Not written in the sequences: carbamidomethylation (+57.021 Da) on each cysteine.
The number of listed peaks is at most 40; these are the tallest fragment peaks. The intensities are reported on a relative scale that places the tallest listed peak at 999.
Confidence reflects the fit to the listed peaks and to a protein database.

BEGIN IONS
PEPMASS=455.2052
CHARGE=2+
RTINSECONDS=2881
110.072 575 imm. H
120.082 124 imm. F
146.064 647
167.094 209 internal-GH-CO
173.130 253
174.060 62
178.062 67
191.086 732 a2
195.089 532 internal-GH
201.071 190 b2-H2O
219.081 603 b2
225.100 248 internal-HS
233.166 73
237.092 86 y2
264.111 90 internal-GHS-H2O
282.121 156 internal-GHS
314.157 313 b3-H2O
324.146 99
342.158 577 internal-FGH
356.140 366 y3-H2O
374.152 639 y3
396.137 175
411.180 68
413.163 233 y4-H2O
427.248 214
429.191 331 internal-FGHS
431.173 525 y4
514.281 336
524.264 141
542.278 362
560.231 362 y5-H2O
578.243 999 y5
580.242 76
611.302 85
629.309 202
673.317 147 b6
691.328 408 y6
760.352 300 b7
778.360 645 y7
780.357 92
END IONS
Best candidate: MSIFGHSM (99%)
Error: +8.1 ppm; Cleavages seen: 7 of 7; Protein match: S-formylglutathione hydrolase (ESD, P10768); Residues: 143-150; Precursor neutral mass: 908.396 Da

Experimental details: Origin (species): Homo sapiens. Fragmentation | HCD.